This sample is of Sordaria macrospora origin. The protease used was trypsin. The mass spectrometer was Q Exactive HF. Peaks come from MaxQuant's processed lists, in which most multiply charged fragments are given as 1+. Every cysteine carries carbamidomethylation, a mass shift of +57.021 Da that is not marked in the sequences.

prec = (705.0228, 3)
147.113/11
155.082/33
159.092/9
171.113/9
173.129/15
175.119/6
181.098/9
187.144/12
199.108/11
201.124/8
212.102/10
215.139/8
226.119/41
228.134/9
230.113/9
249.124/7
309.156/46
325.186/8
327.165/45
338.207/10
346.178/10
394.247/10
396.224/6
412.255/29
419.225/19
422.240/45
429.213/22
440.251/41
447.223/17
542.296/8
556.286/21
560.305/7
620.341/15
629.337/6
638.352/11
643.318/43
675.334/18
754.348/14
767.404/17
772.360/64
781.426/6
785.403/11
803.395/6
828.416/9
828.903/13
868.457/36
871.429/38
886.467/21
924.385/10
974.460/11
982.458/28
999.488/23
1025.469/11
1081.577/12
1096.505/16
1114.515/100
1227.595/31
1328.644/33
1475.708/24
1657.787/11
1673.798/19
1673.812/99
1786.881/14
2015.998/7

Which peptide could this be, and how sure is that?
PGATLPTFTIDQVESHNSAK (firm)

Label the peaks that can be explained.
147.113 = y1 +K | 419.225 = y4 +NSA | 556.286 = y5 +H | 643.318 = y6 +S | 772.360 = y7 +E | 871.429 = y8 +V | 999.488 = y9 +Q | 1114.515 = y10 +D | 1227.595 = y11 +I | 1328.644 = y12 +T | 1475.708 = y13 +F | 1673.812 = y15 +PT | 2015.998 = y19 | 155.082 = b2 +PG | 226.119 = b3 +A | 327.165 = b4 +T | 440.251 = b5 +L | 638.352 = b7 +PT | 886.467 = b9 +FT | 201.124 = y2-17 | 754.348 = y7-18 | 982.458 = y9-17 | 1096.505 = y10-18 | 828.903 = y15-17^2 | 309.156 = b4-18 | 422.240 = b5-18 | 620.341 = b7-18 | 767.404 = b8-18 | 868.457 = b9-18 | 412.255 = a5 | 171.113 = int(PT-28) | 181.098 = int(PT-18) | 187.144 = int(TL-28) | 199.108 = int(PT) | 212.102 = int(GAT-18) | 215.139 = int(TL) | 228.134 = int(QV) | 230.113 = int(GAT) | 249.124 = int(TF) | 346.178 = int(PTF) | 447.223 = int(PTFT) | 560.305 = int(PTFTI) | 675.334 = int(PTFTID)

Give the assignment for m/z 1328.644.
m/z 1328.644 represents y12, namely the last 12 residues (TIDQVESHNSAK), charge 1+.

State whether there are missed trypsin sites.
None.

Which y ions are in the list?
y1, y4, y5, y6, y7, y8, y9, y10, y11, y12, y13, y15 and y19.